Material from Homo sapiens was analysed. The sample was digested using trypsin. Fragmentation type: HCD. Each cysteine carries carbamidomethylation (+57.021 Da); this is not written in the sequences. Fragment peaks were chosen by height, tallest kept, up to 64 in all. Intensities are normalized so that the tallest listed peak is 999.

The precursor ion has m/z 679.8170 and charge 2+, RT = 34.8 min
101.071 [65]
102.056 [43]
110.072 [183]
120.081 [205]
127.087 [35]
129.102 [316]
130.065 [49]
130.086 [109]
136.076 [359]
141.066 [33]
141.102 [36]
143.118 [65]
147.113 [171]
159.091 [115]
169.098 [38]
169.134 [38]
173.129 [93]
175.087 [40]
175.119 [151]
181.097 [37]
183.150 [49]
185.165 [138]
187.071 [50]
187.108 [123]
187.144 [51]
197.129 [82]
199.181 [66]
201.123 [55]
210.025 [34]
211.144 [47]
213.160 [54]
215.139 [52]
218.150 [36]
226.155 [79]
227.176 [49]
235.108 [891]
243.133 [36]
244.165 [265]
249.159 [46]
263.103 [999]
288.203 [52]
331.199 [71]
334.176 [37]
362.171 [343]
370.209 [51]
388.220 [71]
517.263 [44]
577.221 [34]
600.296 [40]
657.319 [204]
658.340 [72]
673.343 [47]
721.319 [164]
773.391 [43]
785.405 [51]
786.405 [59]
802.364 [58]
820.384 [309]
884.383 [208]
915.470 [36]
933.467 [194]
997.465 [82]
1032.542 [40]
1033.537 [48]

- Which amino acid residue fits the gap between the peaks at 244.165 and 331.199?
  The observed gap, 87.034, agrees with the residue mass of serine (S), 87.032.

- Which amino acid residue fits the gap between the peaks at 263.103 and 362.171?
  Delta = 99.068; match: valine (V) (residue mass 99.068).

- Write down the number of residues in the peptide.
  The peptide has 12 residues.

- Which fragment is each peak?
  y(1) +K at 147.113, y(2) +P at 244.165, y(3) +S at 331.199, y(4) +G at 388.220, y(5) +E at 517.263, y(7) +GM(ox) at 721.319, y(8) +Y at 884.383, y(9) +I at 997.465, b(2) +DF at 263.103, b(3) +V at 362.171, y(1)-H2O at 129.102, y(1)-NH3 at 130.086, y(2)-H2O at 226.155, y(4)-H2O at 370.209, y(6)-CH4SO at 600.296, y(7)-CH4SO at 657.319, y(8)-CH4SO at 820.384, y(9)-CH4SO at 933.467, y(10)-CH4SO at 1032.542, a(2) at 235.108, a(3) at 334.176, int VI-CO at 185.165, int EG at 187.071, int VI at 213.160, imm E at 102.056, imm F at 120.081, imm Y at 136.076, y(10)-CH4SO isotope at 1033.537

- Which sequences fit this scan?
  DFVIYGM(ox)EGSPK
Conf.: 99%
Other candidates: nothing close

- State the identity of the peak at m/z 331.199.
  m/z 331.199 = y(3); the last 3 residues (SPK), charge 1+.

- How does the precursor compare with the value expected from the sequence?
  Computed m/z 679.8185, giving -2.2 ppm error.

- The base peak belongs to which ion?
  The signal at m/z 263.103 is annotated b(2): the first 2 residues (DF), charge 1+.

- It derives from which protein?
  SUN domain-containing protein 5 (SUN5, Q8TC36), residues 295 to 306.